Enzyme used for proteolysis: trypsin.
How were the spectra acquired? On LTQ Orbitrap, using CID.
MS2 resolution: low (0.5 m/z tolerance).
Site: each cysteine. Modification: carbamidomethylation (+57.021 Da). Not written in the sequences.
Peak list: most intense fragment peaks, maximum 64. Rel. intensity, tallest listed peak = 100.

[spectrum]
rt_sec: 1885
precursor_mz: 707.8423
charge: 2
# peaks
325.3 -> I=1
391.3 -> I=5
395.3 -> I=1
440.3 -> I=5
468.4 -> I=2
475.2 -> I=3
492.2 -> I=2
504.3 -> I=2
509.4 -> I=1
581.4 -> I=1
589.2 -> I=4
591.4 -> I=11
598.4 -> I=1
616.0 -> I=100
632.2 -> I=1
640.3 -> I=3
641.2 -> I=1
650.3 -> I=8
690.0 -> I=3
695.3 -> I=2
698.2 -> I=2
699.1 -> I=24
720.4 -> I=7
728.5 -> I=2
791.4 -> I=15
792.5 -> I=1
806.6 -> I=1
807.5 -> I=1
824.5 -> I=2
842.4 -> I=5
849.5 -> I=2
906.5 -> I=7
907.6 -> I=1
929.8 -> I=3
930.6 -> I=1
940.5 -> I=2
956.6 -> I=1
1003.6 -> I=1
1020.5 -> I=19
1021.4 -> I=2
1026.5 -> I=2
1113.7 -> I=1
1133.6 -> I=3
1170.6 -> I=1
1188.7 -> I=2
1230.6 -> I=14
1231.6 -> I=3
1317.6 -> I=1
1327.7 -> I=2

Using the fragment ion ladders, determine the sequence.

Neutral mass 1413.670 Da (precursor m/z 707.8423, 2+).

y series, read from the C-terminus, beginning at water plus a proton (19.018):
y? 391.3: +372.3 = a mass that would fit W + W
y? 504.3: +113.0 = L/I
y? 591.4: +87.1 = S
y? 720.4: +129.0 = E
y? 791.4: +71.0 = A
y? 906.5: +115.1 = D
y? 1020.5: +114.0 = N
y? 1133.6: +113.1 = L/I
y? 1230.6: +97.0 = P
The last y ion falls 184.1 short of MH+, which corresponds to a gap that fits A + L/I, or P + S (order open)

What the steps support is <184.1>PLNDAESL<372.3>; they leave the rest open. L is written for L/I.

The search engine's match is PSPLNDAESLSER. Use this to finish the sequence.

The gap of 184.1 is PS, calculated 184.085.
The gap of 372.3 is SER, calculated 372.176.
Whole peptide: calculated 1413.674 Da, measured 1413.670.

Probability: 99%
Assignments: y3 (391.3); y4 (504.3); y5 (591.4); y11^2 (616.0); y12-H2O^2 (650.3); precursor-H2O^2 (699.1); y6 (720.4); y7 (791.4); y7 M+1 (792.5); y8 (906.5); y8 M+1 (907.6); y9 (1020.5); y9 M+1 (1021.4); y10 (1133.6); y11 (1230.6); y11 M+1 (1231.6)